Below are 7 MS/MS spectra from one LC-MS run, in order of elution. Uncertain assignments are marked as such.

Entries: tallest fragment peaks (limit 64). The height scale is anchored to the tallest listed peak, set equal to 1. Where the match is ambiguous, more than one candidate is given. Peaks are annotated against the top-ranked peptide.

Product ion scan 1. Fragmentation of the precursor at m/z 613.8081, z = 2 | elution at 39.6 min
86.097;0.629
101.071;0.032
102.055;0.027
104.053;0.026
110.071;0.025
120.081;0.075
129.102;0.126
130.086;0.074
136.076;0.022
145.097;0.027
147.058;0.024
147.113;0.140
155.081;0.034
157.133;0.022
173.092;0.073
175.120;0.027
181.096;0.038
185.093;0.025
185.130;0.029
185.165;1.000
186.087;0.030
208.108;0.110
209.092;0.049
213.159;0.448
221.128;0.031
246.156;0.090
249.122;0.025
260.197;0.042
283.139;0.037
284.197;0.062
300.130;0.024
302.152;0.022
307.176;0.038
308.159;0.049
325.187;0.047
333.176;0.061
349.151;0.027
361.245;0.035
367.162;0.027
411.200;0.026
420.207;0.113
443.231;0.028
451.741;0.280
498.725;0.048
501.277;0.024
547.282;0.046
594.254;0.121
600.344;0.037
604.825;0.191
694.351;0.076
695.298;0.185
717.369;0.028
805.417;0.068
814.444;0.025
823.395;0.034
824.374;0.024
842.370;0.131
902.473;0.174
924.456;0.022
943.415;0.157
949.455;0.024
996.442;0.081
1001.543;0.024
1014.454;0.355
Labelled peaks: no ion series assigned
Putative peptide: unassigned

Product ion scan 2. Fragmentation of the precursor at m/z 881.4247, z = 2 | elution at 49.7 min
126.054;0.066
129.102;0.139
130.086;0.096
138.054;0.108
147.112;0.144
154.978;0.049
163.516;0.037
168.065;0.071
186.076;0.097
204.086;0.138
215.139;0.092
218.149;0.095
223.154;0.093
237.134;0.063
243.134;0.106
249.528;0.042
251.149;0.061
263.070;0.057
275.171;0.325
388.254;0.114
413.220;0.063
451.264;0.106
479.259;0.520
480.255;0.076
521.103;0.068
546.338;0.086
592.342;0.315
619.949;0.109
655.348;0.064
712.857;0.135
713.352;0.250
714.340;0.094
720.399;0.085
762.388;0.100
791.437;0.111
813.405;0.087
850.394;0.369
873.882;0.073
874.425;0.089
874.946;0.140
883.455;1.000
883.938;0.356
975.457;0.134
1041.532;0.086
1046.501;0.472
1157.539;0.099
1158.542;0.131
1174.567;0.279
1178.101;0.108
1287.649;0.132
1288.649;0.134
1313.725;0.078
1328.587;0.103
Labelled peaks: no ion series assigned
Putative peptide: not identified

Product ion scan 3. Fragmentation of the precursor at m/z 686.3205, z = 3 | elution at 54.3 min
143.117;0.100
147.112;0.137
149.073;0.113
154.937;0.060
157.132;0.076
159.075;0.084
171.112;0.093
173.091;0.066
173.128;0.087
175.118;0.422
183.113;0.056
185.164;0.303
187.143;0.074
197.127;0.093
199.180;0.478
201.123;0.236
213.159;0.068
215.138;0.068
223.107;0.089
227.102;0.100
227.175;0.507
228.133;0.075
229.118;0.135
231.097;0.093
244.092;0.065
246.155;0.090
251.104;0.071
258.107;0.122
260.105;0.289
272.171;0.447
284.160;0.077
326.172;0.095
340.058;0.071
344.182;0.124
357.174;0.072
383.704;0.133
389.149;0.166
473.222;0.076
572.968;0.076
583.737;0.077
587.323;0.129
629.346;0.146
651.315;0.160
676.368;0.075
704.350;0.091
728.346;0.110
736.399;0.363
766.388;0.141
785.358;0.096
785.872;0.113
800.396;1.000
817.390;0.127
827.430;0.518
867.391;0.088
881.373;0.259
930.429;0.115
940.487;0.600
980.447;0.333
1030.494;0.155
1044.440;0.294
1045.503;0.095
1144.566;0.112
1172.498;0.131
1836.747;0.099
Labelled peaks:
175.118	y(1)
651.315	y(6)
881.373	y(8)
1044.440	y(9)
1172.498	y(10)
785.358	y(14)²⁺
260.105	b(2)
389.149	b(3)
587.323	y(6)-CH4SO
Putative peptide: MQEVVANLQYDDGSGM(+15.99)KR (confidence 90%)

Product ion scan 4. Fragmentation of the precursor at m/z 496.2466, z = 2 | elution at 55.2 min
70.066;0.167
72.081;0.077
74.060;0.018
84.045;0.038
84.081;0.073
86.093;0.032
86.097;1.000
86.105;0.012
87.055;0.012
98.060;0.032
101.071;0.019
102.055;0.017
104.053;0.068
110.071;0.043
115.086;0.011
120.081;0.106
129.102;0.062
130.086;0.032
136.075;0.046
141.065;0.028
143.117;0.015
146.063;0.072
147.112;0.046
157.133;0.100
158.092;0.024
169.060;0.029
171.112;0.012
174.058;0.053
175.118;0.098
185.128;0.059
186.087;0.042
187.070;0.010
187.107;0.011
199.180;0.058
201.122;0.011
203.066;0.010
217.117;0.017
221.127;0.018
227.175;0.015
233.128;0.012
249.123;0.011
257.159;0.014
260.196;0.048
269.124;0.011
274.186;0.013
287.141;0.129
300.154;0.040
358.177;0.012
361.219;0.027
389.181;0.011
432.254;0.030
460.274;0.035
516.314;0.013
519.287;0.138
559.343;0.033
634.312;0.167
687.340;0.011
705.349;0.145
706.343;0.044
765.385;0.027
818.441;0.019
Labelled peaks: no ion series assigned
Putative peptide: not identified

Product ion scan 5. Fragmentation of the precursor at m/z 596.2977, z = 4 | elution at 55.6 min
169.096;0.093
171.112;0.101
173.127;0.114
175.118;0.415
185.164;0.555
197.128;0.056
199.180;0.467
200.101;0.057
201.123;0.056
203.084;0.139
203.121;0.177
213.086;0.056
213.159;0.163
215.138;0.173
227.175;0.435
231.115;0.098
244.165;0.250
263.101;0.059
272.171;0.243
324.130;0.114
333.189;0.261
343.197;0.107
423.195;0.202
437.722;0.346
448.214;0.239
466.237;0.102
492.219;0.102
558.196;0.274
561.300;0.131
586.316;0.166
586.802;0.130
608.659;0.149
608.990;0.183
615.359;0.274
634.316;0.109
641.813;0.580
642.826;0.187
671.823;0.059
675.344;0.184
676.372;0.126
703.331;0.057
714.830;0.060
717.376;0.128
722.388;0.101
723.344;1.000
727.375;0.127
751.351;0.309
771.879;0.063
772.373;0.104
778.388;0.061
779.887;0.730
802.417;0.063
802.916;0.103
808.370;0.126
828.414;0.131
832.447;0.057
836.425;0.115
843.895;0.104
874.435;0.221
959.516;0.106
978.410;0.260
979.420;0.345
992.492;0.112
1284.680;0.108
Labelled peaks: no ion series assigned
Putative peptide: unknown

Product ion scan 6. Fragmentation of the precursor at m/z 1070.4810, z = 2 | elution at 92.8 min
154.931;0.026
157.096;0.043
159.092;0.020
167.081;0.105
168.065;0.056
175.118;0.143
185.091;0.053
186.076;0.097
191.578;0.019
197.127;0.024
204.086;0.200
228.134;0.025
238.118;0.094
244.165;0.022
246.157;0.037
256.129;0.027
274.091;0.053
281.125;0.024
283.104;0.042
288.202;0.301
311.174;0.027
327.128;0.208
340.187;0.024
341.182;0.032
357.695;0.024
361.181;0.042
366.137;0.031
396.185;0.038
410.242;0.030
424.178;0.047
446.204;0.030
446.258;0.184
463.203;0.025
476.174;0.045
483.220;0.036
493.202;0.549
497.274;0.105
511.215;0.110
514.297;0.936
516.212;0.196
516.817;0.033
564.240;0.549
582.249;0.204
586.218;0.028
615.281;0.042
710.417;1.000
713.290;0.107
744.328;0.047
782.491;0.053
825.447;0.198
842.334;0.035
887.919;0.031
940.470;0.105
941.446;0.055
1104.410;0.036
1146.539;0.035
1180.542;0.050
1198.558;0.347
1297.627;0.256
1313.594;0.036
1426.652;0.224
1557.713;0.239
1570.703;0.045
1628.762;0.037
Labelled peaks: no ion series assigned
Putative peptide: no reliable match

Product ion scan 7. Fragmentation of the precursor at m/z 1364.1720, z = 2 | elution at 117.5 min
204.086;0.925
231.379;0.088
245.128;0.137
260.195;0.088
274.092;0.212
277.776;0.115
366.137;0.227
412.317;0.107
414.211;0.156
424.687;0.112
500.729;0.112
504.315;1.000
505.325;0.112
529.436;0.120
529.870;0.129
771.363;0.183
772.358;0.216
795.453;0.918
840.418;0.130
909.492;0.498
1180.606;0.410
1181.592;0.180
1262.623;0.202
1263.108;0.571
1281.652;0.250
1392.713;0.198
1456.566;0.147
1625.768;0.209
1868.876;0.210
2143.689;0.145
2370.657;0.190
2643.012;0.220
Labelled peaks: no ion series assigned
Putative peptide: none found

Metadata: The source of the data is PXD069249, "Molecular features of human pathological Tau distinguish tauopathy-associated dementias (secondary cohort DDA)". Source organism: Homo sapiens. Brain homogenised, sarkosyl-insoluble fraction isolated, FASP digestion with trypsin, C18 desalting; nanoLC (120 min gradient, C18) on Q Exactive, label-free DDA with HCD. Sample details: material: brain tissue, Brodmann area 39; extract: sarkosyl-insoluble fraction; clinical group: progressive supranuclear palsy. Peptides were generated by digestion with trypsin. Fragment spectra were generated by HCD and measured on Q Exactive HF.